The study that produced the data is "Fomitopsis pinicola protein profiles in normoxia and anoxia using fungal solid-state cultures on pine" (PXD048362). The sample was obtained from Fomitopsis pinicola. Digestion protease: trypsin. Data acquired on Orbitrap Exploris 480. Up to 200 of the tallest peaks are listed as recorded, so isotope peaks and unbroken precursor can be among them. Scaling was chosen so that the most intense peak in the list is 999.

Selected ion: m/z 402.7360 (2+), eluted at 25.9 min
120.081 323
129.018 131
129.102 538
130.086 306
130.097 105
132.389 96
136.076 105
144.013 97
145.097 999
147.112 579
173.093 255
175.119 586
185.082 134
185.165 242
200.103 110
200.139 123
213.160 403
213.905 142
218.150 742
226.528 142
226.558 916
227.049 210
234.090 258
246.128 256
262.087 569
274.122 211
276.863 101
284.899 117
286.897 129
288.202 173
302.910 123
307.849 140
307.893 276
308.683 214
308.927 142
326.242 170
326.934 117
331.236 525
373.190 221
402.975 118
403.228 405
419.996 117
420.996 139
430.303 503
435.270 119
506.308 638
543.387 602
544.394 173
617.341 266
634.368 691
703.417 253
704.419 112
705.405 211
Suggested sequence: TC[+57.0215]IVLAK 99%
Modifications: carbamidomethylation on C2 | Chemical formula: C35H65N9O10S | Theoretical neutral mass: 803.4575 Da | Error: -0.1 ppm | Intensity explained: 37% | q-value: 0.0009 | Stretches of unproven order: none
Fragment annotation: 129.10 = y1-H2O | 130.09 = y1-NH3 | 147.11 = y1 | 200.14 = y2-H2O | 218.15 = y2 | 234.09 = a2 | 262.09 = b2 | 326.24 = internal-IVL | 331.24 = y3 | 373.19 = internal-C[+57.0215]IV | 430.30 = y4 | 543.39 = y5 | 544.39 = y5 13C | 703.42 = y6 | 704.42 = y6 13C
Likely also present: TAQAFLR (2+, m/z 403.73): 173.09 = b2 | 175.12 = y1 | 288.20 = y2 | 435.27 = y3 | 506.31 = y4 | 634.37 = y5 | 705.41 = y6